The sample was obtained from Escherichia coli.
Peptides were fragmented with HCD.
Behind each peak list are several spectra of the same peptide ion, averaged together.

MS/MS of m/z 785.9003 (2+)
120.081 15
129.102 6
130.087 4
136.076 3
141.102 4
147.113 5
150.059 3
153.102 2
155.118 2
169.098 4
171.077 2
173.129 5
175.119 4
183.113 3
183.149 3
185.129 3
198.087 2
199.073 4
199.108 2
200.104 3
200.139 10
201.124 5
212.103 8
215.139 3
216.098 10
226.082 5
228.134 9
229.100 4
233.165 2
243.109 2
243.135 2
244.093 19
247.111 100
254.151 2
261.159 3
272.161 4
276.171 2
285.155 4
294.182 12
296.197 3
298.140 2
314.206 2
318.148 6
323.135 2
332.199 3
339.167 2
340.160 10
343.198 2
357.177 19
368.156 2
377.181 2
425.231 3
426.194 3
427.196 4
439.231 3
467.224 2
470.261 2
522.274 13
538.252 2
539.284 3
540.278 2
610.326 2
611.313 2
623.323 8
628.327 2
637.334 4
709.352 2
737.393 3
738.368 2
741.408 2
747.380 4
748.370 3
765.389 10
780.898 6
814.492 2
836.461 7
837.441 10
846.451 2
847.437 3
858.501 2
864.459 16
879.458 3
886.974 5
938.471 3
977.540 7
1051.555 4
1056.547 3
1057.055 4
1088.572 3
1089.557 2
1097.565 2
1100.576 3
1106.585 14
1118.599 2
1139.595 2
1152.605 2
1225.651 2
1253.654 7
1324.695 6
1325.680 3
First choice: NLGIETHVIEFAPM - 99%
Chemical formula: C71H111N17O21S
Monoisotopic mass: 1569.7861 Da
Matched intensity: 48%
Cleavages seen: 10 of 13
Protein match: Nitrite reductase (NADH) large subunit (nirB, P08201)
Location: 166-179
Order taken from the database: N1-L2, I4-T6
Labelled peaks: 247.111 (y2), 864.459 (b8), 120.081 (imm. F), 1106.585 (b10), 765.389 (b7), 200.139 (a2), 228.134 (b2), 1253.654 (b11), 977.540 (b9), 836.461 (a8), 1324.695 (b12), 318.148 (y3), 285.155 (b3), 169.098 (int(AP)), 747.380 (b7-H2O), 229.100 (y2-H2O), 141.102 (int(AP-CO)), 1088.572 (b10-H2O), 737.393 (a7), 215.139 (int(IE-CO)), 847.437 (b8-NH3), 150.059 (y1), 1325.680 (b12 13C), 748.370 (b7-NH3), 1225.651 (a11), 243.135 (int(IE)), 610.326 (b6-H2O), 1089.557 (b10-NH3), 628.327 (b6), 467.224 (int(ETHV)), 368.156 (int(ETH)), 846.451 (b8-H2O)